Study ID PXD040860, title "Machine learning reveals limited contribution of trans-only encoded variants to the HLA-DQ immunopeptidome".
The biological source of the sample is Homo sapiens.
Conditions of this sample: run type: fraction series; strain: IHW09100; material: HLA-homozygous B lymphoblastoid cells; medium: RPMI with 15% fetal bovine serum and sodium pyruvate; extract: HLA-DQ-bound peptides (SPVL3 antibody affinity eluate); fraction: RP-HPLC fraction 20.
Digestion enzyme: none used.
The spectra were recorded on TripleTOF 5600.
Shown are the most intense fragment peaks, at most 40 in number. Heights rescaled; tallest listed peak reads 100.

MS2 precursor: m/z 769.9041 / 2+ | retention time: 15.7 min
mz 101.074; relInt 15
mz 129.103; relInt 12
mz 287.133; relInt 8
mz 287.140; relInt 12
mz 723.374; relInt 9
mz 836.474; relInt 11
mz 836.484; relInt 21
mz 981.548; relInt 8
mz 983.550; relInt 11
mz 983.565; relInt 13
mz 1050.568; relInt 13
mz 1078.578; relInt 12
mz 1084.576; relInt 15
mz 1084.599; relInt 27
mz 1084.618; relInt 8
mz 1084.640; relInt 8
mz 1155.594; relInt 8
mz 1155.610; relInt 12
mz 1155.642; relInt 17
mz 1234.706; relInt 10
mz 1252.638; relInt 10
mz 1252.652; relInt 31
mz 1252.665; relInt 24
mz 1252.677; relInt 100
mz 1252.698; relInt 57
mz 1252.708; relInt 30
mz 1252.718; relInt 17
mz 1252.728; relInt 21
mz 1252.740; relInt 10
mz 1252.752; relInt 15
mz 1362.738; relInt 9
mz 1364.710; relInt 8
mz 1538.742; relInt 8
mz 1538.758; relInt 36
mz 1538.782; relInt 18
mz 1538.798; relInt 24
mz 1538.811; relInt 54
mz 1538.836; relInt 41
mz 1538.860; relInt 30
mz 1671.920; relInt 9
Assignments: 723.374 -> y7, 836.474 -> y8, 983.550 -> y9, 1084.599 -> y10, 1155.642 -> y11, 1252.677 -> y12, 287.133 -> b3, 1364.710 -> b13, 1234.706 -> y12-H2O, 1362.738 -> y13-H2O, 1538.811 -> precursor, 101.074 -> Q immonium
Candidate peptides:
  SAQPATFLARSPHVG [90%]
Mods: none
Chemical formula: C68H107N21O20
Calculated monoisotopic mass: 1537.8001 Da
Protein: Progranulin (GRN, P28799)
Position in protein: 501-515
Species: Homo sapiens
Residues whose order the peaks leave open: S1-Q3, A9-H13, V14-G15